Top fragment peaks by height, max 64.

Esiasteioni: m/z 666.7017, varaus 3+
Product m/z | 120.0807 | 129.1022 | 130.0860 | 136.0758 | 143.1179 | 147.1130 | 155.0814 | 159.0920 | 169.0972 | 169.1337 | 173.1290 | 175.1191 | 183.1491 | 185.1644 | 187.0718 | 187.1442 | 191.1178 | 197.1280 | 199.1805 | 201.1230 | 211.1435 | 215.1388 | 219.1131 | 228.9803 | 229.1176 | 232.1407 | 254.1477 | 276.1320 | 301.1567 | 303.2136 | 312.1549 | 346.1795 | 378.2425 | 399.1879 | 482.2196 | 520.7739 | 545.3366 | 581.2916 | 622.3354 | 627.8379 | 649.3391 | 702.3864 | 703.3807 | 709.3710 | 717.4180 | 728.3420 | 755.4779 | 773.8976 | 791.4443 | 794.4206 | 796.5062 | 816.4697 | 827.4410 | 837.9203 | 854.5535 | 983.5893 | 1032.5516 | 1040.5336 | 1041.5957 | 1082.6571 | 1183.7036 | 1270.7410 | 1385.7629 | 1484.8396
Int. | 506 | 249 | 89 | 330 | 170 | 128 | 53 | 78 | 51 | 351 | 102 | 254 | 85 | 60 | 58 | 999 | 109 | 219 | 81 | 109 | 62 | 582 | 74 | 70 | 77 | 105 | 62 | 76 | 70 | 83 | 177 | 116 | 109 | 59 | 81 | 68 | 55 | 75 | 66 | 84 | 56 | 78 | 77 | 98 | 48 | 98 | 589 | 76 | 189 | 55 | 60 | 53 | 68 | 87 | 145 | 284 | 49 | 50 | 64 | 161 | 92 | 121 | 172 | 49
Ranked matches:
  TLMAPVDSTVEVPIIEKR (confidence 0.99)
Calculated monoisotopic mass: 1997.0867 Da | Precursor error: -1.7 ppm | Bond coverage: 14 of 17 | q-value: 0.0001 | Measured neutral mass: 1997.083 Da
Assigned peaks:
175.1191 y1
303.2136 y2
545.3366 y4
755.4779 y6
378.2425 y6++
854.5535 y7
983.5893 y8
1082.6571 y9
1183.7036 y10
1270.7410 y11
1385.7629 y12
1484.8396 y13
791.4443 y14++
215.1388 b2
346.1795 b3
197.1280 b2-H2O
187.1442 a2
169.0972 internal AP
173.1290 internal TV-CO
183.1491 internal PI-CO
201.1230 internal TV
211.1435 internal PI
229.1176 internal VE
312.1549 internal PVD
399.1879 internal PVDS

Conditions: Cleavage enzyme: trypsin. The peptide ions were fragmented by HCD; the mass spectrometer was Orbitrap Exploris 480.